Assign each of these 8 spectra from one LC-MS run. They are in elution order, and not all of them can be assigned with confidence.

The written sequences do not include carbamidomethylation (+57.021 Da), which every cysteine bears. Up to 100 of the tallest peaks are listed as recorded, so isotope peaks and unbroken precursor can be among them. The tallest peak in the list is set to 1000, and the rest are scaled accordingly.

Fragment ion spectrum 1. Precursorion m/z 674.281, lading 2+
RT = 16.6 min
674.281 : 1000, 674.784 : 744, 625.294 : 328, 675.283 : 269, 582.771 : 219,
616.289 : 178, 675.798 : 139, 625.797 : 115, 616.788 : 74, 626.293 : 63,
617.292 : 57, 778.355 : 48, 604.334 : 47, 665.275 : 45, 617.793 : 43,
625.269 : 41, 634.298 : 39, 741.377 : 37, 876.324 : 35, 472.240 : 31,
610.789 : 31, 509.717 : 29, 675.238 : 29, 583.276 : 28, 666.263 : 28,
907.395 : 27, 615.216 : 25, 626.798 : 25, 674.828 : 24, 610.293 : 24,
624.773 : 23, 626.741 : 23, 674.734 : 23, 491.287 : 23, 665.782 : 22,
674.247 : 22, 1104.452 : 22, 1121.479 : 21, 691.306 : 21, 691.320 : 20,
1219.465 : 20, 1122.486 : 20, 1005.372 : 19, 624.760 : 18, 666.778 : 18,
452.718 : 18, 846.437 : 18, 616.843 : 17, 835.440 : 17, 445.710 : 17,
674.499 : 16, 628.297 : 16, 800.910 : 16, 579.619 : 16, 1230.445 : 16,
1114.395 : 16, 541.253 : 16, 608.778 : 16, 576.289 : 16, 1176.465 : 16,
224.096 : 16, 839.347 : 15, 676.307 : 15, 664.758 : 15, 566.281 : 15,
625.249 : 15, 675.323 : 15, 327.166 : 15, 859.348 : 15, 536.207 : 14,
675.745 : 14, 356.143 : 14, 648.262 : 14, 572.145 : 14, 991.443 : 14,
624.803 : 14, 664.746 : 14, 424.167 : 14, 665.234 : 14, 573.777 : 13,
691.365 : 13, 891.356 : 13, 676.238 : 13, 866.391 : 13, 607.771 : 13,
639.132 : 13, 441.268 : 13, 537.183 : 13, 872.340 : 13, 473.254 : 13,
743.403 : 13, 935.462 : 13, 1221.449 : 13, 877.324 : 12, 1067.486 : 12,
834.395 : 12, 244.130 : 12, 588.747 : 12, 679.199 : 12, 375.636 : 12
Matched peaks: y7+ = 876.324, y8+ +E = 1005.372, y9+ +V = 1104.452, y10+ +D = 1219.465, b2+ +KD = 244.130, b4+ +VE = 472.240, b7+ +SS[Phospho]L = 839.347, y6-H3PO4+ = 691.320, y7-H3PO4+ = 778.355, y8-H3PO4+ = 907.395, y10-H3PO4+ = 1121.479, b5-H2O+ = 541.253, b6-H3PO4+ = 628.297, b7-H3PO4+ = 741.377, precursor-H3PO4++ = 625.294, precursor-H2O++ = 665.275, precursor++ = 674.281, precursor-H3PO4++ iso1 = 625.797, precursor-H3PO4++ iso2 = 626.293, precursor-H3PO4++ iso3 = 626.798, precursor-H2O++ iso1 = 665.782, precursor++ iso1 = 674.784, precursor++ iso2 = 675.283, y7+ iso1 = 877.324, y10-H3PO4+ iso1 = 1122.486
Top hit: KDVESS[Phospho]LSSCR 0.55; else KDVES[Phospho]SLSSCR 0.15; else KDVESSLSS[Phospho]CR 0.15; else KDVESSLS[Phospho]SCR 0.10

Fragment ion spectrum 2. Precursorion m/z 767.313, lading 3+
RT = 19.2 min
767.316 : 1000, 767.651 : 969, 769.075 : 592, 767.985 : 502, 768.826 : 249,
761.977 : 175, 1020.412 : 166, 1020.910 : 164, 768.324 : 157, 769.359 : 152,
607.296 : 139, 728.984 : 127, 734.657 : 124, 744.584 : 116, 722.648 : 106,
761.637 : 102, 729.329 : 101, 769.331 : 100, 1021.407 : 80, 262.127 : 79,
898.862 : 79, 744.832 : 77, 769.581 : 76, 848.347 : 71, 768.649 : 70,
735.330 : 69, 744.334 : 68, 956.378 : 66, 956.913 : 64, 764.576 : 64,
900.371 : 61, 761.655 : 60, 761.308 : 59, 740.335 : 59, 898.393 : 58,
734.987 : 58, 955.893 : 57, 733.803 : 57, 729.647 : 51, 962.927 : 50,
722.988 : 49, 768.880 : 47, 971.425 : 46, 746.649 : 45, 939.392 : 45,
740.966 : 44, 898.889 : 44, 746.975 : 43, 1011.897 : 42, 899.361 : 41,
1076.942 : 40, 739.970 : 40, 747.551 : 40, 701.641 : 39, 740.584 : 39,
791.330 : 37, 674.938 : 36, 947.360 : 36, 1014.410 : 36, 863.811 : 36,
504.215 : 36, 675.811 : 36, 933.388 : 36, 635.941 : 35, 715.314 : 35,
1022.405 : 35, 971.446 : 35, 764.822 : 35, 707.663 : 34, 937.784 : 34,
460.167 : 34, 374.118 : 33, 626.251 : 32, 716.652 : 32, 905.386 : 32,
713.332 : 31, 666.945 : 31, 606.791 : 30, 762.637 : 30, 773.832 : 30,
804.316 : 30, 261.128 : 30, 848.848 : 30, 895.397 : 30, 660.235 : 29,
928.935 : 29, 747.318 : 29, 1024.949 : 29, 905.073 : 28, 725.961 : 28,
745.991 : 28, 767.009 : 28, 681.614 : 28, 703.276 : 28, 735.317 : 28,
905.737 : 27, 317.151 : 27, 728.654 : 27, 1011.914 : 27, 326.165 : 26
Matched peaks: y11++ = 606.791, y13++ +SS[Phospho] = 733.803, y15++ +DN = 848.347, y16++ +T = 898.862, y17++ +N = 955.893, y18++ +E = 1020.412, y19++ +L = 1076.942, b2+ +M[Oxidation]L = 261.128, b4+ +EN = 504.215, b15++ = 863.811, y18-H3PO4++ = 971.425, y18-NH3++ = 1011.897, b17-H2O++ = 947.360, precursor-H3PO4+++ = 734.657, precursor-H2O+++ = 761.308, precursor-NH3+++ = 761.637, precursor+++ = 767.316, internal ENTD = 460.167, precursor-H3PO4+++ iso1 = 734.987, precursor-H3PO4+++ iso2 = 735.317, precursor-NH3+++ iso1 = 761.977, precursor+++ iso1 = 767.651, precursor+++ iso2 = 767.985, precursor+++ iso3 = 768.324, y15++ iso1 = 848.848, y16++ iso1 = 899.361, y18++ iso1 = 1020.910, y18++ iso2 = 1021.407
Top hit: M[Oxidation]LENTDNSS[Phospho]PSTEHSQGLEK 0.80; else M[Oxidation]LENTDNS[Phospho]SPSTEHSQGLEK 0.10

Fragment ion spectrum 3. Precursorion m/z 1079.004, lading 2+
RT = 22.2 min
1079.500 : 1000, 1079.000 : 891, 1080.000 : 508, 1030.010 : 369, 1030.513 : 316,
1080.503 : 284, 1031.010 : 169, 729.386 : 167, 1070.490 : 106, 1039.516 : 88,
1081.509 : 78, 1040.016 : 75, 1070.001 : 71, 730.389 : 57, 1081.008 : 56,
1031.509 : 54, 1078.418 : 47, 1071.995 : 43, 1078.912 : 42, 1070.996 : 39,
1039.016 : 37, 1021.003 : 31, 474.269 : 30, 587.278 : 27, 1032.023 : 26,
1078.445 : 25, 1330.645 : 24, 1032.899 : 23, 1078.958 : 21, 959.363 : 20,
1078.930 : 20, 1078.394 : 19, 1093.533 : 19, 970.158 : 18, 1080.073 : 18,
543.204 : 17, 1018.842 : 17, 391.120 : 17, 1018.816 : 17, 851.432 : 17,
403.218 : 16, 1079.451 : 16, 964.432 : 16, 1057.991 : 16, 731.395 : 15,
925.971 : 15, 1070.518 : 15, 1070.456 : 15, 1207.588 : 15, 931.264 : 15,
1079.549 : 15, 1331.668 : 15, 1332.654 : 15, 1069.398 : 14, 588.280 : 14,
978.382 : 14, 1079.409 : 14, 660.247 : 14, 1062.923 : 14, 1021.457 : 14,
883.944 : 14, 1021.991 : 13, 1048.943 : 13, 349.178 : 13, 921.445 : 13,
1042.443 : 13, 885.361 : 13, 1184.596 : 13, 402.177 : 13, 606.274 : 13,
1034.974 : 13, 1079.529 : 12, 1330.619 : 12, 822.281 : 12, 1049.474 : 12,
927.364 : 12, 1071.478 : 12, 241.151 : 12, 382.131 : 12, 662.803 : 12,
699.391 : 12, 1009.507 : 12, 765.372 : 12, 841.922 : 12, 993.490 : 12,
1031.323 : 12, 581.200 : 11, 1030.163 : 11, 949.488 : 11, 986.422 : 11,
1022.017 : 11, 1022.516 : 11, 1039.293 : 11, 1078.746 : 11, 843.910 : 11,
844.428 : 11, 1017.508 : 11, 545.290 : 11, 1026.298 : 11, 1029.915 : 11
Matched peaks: y4+ = 474.269, y7+ +PTG = 729.386, b5+ = 587.278, b11+ = 1093.533, b9-H2O+ = 921.445, b14-H3PO4+ = 1330.645, b18-H3PO4++ = 843.910, precursor-H3PO4++ = 1030.010, precursor-H2O++ = 1070.001, precursor-NH3++ = 1070.490, precursor++ = 1079.000, b5+ iso1 = 588.280, y7+ iso1 = 730.389, y7+ iso2 = 731.395, precursor-H3PO4++ iso1 = 1030.513, precursor-H3PO4++ iso2 = 1031.010, precursor-H3PO4++ iso3 = 1031.509, precursor-NH3++ iso1 = 1070.996, precursor++ iso1 = 1079.500, precursor++ iso2 = 1080.000, precursor++ iso3 = 1080.503
Top hit: TEEARPSPAPGPGT[Phospho]PTGTPTR 0.90
Backbone bonds with an ion: 4 of 20

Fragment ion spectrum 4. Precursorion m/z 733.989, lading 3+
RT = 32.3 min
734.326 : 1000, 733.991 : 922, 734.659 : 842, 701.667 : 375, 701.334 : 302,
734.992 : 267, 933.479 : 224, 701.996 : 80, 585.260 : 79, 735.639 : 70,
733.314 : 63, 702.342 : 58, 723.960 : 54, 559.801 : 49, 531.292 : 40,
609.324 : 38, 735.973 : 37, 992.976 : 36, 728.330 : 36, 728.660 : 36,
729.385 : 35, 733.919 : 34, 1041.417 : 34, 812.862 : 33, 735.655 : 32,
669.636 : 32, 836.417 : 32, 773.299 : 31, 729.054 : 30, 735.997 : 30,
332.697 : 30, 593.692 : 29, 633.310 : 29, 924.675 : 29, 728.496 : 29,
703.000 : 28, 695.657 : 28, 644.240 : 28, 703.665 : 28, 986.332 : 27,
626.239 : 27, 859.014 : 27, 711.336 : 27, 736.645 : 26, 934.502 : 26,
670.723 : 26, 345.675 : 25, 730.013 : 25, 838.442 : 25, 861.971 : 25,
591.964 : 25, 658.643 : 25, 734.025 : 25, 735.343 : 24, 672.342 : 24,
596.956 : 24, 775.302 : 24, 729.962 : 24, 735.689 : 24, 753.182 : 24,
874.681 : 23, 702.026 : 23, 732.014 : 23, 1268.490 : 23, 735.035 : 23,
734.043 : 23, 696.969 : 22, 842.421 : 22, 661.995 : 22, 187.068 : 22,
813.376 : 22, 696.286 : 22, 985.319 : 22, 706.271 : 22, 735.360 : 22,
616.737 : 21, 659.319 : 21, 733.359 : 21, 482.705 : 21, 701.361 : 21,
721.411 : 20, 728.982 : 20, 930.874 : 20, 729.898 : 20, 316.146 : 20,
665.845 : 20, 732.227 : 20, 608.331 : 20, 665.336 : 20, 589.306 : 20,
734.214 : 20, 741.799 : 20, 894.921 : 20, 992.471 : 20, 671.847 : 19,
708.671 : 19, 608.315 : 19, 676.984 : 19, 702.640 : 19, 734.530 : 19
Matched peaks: y5++ = 332.697, y6+ +G = 721.411, y7+ +D = 836.417, y8+ +P = 933.479, y9++ +K = 531.292, y10++ +G = 559.801, y11++ +P = 608.331, y12++ +N = 665.336, y17+++ = 658.643, b8+ = 985.319, b7-H3PO4+ = 773.299, b10-H3PO4+ = 1041.417, b11-H3PO4++ = 585.260, precursor-H3PO4+++ = 701.334, precursor-NH3+++ = 728.330, precursor+++ = 733.991, precursor-H3PO4+++ iso1 = 701.667, precursor-H3PO4+++ iso2 = 701.996, precursor-NH3+++ iso1 = 728.660
Top hit: [Gln->pyro-Glu]-QDGES[Phospho]YKNPGKPDGVNYIR 0.80; else [Gln->pyro-Glu]-QDGESY[Phospho]KNPGKPDGVNYIR 0.10

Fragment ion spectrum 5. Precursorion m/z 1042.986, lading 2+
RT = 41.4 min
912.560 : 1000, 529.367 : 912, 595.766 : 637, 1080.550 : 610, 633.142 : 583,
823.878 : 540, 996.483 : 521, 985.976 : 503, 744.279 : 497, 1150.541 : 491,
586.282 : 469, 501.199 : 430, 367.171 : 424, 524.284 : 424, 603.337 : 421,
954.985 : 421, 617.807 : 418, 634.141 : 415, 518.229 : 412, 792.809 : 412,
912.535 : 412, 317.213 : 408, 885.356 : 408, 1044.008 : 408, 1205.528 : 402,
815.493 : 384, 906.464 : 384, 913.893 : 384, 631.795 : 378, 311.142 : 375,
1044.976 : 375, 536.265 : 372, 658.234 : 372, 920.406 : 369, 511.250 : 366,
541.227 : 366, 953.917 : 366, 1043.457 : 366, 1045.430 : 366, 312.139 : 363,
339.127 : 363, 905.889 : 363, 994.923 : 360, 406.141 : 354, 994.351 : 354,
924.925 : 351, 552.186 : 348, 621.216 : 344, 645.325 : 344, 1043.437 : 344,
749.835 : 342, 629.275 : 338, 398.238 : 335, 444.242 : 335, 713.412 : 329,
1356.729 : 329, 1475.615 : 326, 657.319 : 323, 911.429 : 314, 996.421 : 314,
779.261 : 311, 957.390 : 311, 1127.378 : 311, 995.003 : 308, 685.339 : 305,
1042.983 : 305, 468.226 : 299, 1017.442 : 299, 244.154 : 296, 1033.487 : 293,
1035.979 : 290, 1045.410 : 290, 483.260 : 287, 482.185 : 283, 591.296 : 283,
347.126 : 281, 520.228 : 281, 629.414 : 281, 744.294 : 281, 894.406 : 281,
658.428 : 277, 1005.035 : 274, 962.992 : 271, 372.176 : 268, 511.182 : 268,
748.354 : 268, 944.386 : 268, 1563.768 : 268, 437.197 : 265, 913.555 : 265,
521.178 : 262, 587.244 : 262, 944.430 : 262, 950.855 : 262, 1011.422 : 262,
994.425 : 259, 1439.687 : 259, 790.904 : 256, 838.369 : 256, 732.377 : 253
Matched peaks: y3+ +GLK = 317.213, y5+ +VI = 529.367, y8+ +SAQ = 815.493, y9+ +P = 912.560, y14+ = 1439.687, b4+ = 518.229, y17-NH3++ = 913.893, b4-NH3+ = 501.199, b6-NH3+ = 744.294, precursor++ = 1042.983
Top hit: QLM[Oxidation]EQDASSS[Phospho]PSAQVIGLK 0.50; else QLM[Oxidation]EQDAS[Phospho]SSPSAQVIGLK 0.25; else QLM[Oxidation]EQDASS[Phospho]SPSAQVIGLK 0.15

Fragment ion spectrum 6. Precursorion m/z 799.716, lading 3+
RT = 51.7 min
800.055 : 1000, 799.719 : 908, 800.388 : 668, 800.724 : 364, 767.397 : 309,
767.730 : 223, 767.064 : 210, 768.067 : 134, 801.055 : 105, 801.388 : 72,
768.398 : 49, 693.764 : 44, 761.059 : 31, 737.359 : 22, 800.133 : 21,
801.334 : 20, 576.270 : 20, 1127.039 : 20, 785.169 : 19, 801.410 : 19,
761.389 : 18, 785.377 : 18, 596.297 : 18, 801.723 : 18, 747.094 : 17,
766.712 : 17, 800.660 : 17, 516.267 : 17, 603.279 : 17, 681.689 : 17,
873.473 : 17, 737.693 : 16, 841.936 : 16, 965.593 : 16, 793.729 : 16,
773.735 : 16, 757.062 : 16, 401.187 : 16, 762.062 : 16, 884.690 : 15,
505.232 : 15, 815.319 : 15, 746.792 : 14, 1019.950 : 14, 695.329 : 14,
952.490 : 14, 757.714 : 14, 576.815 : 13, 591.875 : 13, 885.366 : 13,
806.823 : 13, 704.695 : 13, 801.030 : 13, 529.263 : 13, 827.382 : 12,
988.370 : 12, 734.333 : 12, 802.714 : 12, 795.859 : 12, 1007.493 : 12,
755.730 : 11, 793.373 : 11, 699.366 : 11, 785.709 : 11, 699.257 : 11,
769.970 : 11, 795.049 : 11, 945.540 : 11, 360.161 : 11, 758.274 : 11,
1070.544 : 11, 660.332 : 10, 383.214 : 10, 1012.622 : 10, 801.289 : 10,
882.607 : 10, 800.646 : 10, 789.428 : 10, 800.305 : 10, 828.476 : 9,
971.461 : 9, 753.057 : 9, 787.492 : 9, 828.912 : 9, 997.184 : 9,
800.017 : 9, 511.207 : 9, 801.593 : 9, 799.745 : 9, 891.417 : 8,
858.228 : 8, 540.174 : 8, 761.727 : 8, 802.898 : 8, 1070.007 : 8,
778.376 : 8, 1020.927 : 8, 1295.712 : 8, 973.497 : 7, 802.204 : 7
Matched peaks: y8+ = 882.607, b7+ = 858.228, b11++ = 693.764, b12++ +E = 758.274, b13++ +P = 806.823, b17++ = 1019.950, b14-H3PO4++ = 801.334, precursor-H3PO4+++ = 767.064, precursor-H2O+++ = 793.729, precursor-H3PO4+++ iso1 = 767.397, precursor-H3PO4+++ iso2 = 767.730, precursor-H3PO4+++ iso3 = 768.067
Top hit: TS[Phospho]SEEEDSRREEPSLLLVLK 0.35; else TSS[Phospho]EEEDSRREEPSLLLVLK 0.25; else T[Phospho]SSEEEDSRREEPSLLLVLK 0.25

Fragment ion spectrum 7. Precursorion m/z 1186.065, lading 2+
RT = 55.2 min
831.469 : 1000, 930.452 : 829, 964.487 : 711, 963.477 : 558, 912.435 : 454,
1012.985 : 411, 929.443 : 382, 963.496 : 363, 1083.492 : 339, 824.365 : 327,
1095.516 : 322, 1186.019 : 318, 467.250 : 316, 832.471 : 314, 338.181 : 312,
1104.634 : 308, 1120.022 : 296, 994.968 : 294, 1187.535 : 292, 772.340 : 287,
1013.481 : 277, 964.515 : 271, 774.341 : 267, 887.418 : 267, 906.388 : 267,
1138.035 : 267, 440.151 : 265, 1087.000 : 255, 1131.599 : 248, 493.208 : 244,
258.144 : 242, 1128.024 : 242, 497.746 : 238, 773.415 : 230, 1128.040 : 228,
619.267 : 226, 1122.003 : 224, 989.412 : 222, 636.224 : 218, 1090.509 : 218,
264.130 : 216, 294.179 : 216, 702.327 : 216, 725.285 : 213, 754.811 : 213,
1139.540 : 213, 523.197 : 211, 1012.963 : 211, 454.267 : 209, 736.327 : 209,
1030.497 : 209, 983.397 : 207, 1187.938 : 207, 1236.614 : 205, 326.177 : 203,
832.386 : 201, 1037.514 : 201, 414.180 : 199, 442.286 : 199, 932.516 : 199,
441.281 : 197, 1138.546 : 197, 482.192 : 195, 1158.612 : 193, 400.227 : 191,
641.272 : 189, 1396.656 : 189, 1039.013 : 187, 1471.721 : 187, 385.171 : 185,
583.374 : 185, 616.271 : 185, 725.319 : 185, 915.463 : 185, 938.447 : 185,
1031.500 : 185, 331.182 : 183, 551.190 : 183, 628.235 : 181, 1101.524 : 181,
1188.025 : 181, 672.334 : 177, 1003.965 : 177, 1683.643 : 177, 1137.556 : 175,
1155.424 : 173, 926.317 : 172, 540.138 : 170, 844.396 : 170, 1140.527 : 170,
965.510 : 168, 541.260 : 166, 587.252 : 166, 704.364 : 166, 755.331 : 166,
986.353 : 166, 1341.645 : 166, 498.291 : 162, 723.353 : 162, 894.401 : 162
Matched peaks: y8+ = 832.386, y9+ +P = 929.443, y10+ +T = 1030.497, y11+ +A = 1101.524, b13+ = 1341.645, y9-H3PO4+ = 831.469, y10-H3PO4+ = 932.516, y20-H3PO4++ = 963.496, y20-NH3++ = 1003.965, y9-H3PO4+ iso1 = 832.471, y10+ iso1 = 1031.500
Top hit: ISFPPSCPDAVVATPPGAS[Phospho]PPVK 0.60

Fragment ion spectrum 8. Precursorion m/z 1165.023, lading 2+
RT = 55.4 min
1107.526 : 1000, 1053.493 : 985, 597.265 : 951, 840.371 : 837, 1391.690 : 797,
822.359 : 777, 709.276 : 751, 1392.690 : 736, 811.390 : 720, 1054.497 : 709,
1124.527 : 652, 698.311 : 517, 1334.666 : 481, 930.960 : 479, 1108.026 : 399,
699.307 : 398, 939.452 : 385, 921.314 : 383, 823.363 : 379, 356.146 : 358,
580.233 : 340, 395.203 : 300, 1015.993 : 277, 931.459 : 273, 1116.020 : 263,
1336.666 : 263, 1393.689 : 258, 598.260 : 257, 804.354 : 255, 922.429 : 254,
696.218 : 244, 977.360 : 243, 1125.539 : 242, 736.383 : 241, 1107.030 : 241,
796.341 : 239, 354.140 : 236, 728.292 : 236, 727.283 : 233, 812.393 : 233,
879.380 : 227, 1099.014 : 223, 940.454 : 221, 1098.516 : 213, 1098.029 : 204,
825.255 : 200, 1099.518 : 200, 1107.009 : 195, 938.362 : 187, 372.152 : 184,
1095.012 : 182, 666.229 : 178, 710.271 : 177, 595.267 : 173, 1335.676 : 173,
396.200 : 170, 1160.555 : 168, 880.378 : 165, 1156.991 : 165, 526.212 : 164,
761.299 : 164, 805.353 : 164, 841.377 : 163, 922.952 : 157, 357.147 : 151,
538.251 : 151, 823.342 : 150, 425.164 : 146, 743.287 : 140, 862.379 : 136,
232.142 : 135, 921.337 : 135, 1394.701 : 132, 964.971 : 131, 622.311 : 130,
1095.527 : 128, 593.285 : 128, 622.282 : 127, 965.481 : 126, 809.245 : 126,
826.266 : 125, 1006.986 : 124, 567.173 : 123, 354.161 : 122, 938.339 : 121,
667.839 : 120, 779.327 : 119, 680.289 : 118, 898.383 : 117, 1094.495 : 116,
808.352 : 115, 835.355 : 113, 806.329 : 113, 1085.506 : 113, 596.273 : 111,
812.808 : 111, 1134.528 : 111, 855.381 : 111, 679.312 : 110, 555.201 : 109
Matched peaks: y2+ +GR = 232.142, y3+ +Y = 395.203, y5+ +SD = 597.265, y6+ +T = 698.311, y7+ +L = 811.390, y8+ +Q = 939.452, y9+ +N = 1053.493, y10+ +A = 1124.527, y12+ +PL = 1334.666, y12++ = 667.839, y13+ +G = 1391.690, b5+ = 567.173, b6+ +E = 696.218, b7+ +E = 825.255, b8+ +L = 938.339, y5-NH3+ = 580.233, y6-H2O+ = 680.289, y8-NH3+ = 922.429, y18-H3PO4++ = 964.971, b4-H3PO4+ = 372.152, b7-H3PO4+ = 727.283, b8-H3PO4+ = 840.371, b8-NH3+ = 921.314, b9-H2O+ = 977.360, b11-H3PO4+ = 1107.526, precursor-H3PO4++ = 1116.020, internal PEE = 356.146, internal PEE iso1 = 357.147, y7+ iso1 = 812.393, b7+ iso1 = 826.266, b8-H3PO4+ iso1 = 841.377, y8+ iso1 = 940.454, y18-H3PO4++ iso1 = 965.481, y9+ iso1 = 1054.497, y10+ iso1 = 1125.539, y12+ iso1 = 1335.676, y13+ iso1 = 1392.690, y13+ iso2 = 1393.689, y13+ iso3 = 1394.701
Top hit: SNTS[Phospho]PEELGPLANQLTSDYGR 0.80; else S[Phospho]NTSPEELGPLANQLTSDYGR 0.15

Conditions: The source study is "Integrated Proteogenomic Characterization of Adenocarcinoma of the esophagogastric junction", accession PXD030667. The sample is from Homo sapiens. Peptides were produced with trypsin as the protease. Instrument | autoflex.